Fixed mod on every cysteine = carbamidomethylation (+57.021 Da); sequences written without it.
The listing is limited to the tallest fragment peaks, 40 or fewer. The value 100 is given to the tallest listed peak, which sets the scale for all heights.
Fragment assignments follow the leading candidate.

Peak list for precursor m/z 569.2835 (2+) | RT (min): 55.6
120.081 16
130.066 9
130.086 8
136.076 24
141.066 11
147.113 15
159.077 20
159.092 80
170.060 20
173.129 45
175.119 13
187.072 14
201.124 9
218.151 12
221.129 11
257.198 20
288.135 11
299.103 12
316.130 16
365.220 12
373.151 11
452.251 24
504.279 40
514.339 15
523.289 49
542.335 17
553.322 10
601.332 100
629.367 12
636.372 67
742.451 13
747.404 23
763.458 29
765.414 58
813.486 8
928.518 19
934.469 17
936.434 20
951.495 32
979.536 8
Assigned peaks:
- 147.113: y1+
- 218.151: y2+
- 365.220: y3+
- 452.251: y4+
- 523.289: y5+
- 636.372: y6+
- 765.414: y7+
- 951.495: y8+
- 187.072: b2+
- 373.151: b3+
- 130.086: y1-NH3+
- 201.124: y2-NH3+
- 747.404: y7-H2O+
- 934.469: y8-NH3+
- 159.077: a2+
- 288.135: EW-CO internal
- 316.130: EW internal
- 120.081: imm F
- 159.092: imm W
Match: GEWEIASFAK
Reliability: 0.99
Chemical formula: C53H76N12O16; Calculated mass: 1136.5502 Da; Share of listed intensity explained: 52%; Measured neutral mass: 1136.552 Da; Order taken from the database: G1-E2

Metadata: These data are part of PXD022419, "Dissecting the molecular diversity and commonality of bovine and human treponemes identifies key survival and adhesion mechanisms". Sample details: organism: Treponema phagedenis; material: cell pellet. Protease used: trypsin. The measurements were made on Q Exactive.